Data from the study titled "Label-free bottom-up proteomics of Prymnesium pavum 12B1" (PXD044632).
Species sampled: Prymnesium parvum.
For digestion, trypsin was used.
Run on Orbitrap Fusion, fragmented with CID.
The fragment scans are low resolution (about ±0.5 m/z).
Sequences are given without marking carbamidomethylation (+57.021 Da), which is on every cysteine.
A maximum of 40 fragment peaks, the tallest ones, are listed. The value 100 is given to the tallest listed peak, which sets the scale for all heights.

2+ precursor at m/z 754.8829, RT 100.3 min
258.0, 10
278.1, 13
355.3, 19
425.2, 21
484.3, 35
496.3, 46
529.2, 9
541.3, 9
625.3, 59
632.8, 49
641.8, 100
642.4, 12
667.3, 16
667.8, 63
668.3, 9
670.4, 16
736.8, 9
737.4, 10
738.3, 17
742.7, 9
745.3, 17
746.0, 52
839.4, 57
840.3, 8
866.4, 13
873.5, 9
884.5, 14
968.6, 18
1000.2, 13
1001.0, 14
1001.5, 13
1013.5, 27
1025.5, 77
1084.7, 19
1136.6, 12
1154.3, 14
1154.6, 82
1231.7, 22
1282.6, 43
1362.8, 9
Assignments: 278.1 [y2], 355.3 [b3], 425.2 [y3], 484.3 [b4], 496.3 [y4], 541.3 [b5], 625.3 [y5], 632.8 [y11-H2O^2+], 641.8 [y11^2+], 670.4 [b6], 738.3 [y6], 746.0 [parent-H2O^2+], 839.4 [y7], 840.3 [y7 13C], 884.5 [b8], 968.6 [y8], 1013.5 [b9], 1025.5 [y9], 1084.7 [b10], 1136.6 [y10-H2O], 1154.6 [y10], 1231.7 [b11], 1282.6 [y11], 1362.8 [b12]
Top hit: LLQEGETLEAFMK (prob. 99%)
Modifications: none | Calculated monoisotopic mass: 1507.7592 Da | Share of listed intensity explained: 77% | Backbone bonds with an ion: 11 of 12 | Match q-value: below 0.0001 | Protein: Fimbrin (AB1Y20_003342, A0AB34JAL3) | Position in protein: 702-714 | Observed mass: 1507.751 Da